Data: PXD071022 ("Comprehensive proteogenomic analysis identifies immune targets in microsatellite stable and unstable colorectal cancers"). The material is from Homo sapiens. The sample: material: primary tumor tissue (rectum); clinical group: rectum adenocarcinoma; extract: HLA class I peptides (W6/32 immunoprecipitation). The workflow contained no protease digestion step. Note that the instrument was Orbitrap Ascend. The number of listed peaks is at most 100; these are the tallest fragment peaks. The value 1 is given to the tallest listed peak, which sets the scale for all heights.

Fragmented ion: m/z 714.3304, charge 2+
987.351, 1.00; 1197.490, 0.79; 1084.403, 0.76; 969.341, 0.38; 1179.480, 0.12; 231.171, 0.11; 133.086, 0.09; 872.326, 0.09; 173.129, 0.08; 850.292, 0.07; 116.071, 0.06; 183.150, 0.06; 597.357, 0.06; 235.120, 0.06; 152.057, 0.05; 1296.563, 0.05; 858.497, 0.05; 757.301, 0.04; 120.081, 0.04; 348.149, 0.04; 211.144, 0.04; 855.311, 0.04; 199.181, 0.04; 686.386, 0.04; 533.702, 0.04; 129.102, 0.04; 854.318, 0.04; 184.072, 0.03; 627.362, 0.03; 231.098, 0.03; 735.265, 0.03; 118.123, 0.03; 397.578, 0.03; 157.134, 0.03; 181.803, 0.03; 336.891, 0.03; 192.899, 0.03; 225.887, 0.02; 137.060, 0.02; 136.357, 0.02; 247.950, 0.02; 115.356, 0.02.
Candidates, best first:
#1 HPMDFEDDPLVL [near certain, 99%]
Modifications: none
Elemental formula: C64H94N14O21S
Explained intensity: 79%
From protein: 17S U2 SnRNP complex component HTATSF1 (HTATSF1, O43719)
Observed mass: 1426.646 Da
Order taken from the database: H1-P2, M3-E6
Ion assignments: b8 987.351, b10 1197.490, b9 1084.403, b8-H2O 969.341, b10-H2O 1179.480, y2 231.171, b7 872.326, int. PL-CO 183.150, b2 235.120, b11 1296.563, b6 757.301, F immonium 120.081, b3-H2O 348.149, int. PL 211.144, b9-H2O++ 533.702, b7-H2O 854.318, int. PMDFED 735.265